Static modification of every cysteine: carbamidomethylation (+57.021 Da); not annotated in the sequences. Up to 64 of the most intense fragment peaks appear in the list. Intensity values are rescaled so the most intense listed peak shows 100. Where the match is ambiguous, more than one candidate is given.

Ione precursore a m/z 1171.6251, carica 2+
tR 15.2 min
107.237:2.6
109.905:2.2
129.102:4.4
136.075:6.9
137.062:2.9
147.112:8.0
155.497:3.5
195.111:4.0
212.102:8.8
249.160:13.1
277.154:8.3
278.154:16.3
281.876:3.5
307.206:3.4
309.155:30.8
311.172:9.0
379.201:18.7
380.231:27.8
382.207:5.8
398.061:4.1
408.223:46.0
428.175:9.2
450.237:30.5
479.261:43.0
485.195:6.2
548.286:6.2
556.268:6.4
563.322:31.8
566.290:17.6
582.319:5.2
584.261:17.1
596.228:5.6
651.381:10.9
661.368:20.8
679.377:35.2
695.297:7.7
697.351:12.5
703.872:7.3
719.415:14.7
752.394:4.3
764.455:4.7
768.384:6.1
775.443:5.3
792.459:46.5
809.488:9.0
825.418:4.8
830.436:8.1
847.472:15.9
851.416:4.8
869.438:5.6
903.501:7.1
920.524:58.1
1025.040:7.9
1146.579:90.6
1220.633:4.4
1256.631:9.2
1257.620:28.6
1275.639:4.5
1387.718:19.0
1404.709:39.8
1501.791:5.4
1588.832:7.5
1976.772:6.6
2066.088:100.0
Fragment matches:
| m/z | ion |
|---|---|
| 147.112 | y1 +K |
| 278.154 | y2 +M |
| 379.201 | y3 +T |
| 450.237 | y4 +A |
| 563.322 | y5 +I |
| 719.415 | y7 +GV |
| 847.472 | y8 +Q |
| 1146.579 | y11 +PSD |
| 1387.718 | y13 +IQ |
| 2066.088 | y20 |
| 277.154 | b2 +YL |
| 129.102 | y1-H2O |
| 830.436 | y8-NH3 |
| 1256.631 | y12-H2O |
| 1257.620 | y12-NH3 |
| 1025.040 | y20-NH3^2+ |
| 825.418 | b8-NH3 |
| 249.160 | a2 |
| 195.111 | int PP |
| 212.102 | int PN |
| 309.155 | int PPN |
| 311.172 | int PNV |
| 382.207 | int PNVA |
| 408.223 | int PPNV |
| 428.175 | int QPSD |
| 479.261 | int PPNVA |
| 485.195 | int PSDQG |
| 566.290 | int PPNVAS |
| 136.075 | Y immonium |
Possible peptides: {"YLPPNVASLIQPSDQGVIATMK": 0.90}
Modified residues: none; Molecular formula: C105H172N26O32S; Calculated mass: 2341.2352 Da; Backbone bonds with an ion: 10 of 21; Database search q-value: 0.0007; Precursor neutral mass: 2341.236 Da

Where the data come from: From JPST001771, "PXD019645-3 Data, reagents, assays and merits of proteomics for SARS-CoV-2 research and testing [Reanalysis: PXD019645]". Recorded for this sample: material: cells. Enzyme: trypsin. Source instrument: Orbitrap Fusion Lumos.